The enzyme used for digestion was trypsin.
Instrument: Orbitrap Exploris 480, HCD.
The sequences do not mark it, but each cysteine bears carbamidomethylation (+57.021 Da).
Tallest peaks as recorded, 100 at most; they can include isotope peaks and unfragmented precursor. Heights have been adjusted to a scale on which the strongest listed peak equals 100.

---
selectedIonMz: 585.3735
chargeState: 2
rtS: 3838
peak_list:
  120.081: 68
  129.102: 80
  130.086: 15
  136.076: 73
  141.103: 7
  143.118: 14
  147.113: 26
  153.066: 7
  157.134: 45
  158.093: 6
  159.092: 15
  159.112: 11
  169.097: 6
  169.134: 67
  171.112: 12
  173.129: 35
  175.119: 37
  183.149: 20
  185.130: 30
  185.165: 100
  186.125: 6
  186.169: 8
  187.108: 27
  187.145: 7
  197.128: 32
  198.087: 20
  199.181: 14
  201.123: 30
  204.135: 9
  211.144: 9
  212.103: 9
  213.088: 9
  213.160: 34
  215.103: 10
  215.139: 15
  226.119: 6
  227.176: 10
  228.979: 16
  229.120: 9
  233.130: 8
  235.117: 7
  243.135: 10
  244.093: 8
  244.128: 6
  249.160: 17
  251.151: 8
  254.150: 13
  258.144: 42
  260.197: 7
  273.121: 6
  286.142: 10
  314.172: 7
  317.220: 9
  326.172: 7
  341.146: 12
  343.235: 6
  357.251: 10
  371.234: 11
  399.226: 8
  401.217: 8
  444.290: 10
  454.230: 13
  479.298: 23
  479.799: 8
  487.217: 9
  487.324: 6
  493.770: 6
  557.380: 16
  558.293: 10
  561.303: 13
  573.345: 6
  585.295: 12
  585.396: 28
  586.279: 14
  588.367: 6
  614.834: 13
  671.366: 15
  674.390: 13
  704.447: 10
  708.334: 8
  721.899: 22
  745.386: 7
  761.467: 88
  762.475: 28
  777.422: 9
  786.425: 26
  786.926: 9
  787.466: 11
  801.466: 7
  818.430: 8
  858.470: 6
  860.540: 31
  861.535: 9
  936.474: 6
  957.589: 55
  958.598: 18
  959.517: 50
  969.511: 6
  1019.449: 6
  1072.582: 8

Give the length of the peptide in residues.
The peptide is 11 residues long.

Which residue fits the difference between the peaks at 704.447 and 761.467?
Gap: 57.020 | Match: glycine (G) | Residue mass: 57.021

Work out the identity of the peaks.
175.119 y1, 444.290 y4, 557.380 y5, 704.447 y6, 761.467 y7, 860.540 y8, 957.589 y9, 479.298 y9++, 213.160 b2, 158.093 y1-NH3, 185.165 a2, 254.150 int. PVG, 401.217 int. PVGF, 120.081 F immonium, 186.169 a2 isotope, 479.799 y9++ isotope, 762.475 y7 isotope, 958.598 y9 isotope

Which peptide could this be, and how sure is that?
VIPVGFIVVAR (99%)

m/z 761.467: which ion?
m/z: 761.467 | Ion: y7 | Description: the last 7 residues (GFIVVAR), charge 1+

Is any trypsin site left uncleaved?
None were missed.

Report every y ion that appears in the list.
y1, y4, y5, y6, y7, y8 and y9.